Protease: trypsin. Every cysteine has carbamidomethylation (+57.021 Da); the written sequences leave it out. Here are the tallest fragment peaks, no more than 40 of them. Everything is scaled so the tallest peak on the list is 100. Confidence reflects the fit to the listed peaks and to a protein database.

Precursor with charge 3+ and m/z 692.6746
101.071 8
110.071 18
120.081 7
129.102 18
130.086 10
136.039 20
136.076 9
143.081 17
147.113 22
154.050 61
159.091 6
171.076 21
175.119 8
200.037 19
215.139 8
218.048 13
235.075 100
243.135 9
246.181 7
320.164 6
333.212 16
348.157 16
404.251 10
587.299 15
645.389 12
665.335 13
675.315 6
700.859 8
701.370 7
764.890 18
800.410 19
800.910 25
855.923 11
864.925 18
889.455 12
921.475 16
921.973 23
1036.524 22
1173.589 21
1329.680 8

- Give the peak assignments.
  147.113 y1 +K
246.181 y2 +V
333.212 y3 +S
404.251 y4 +A
645.389 y6 +QL
889.455 y8 +ED
1036.524 y9 +F
1173.589 y10 +H
587.299 y10++
1329.680 y12 +GV
665.335 y12++
700.859 y13++ +A
764.890 y15++ +GA
800.410 y16++ +A
864.925 y17++ +E
921.475 y18++ +I
235.075 b2 +SM(+15.99)
348.157 b3 +I
129.102 y1-H2O
130.086 y1-NH3
855.923 y17-H2O++
171.076 b2-CH4SO
320.164 a3
143.081 int AA
215.139 int IE-CO
243.135 int IE
101.071 imm(Q)
110.071 imm(H)
120.081 imm(F)
800.910 y16++ 13C
921.973 y18++ 13C

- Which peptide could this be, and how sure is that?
  SM(+15.99)IEAGAAGVHFEDQLASVK, firm, 99%

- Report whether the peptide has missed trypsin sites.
  Zero missed sites.

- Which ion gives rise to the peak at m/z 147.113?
  Assignment for m/z 147.113: y1, i.e. the last residue (K), charge 1+.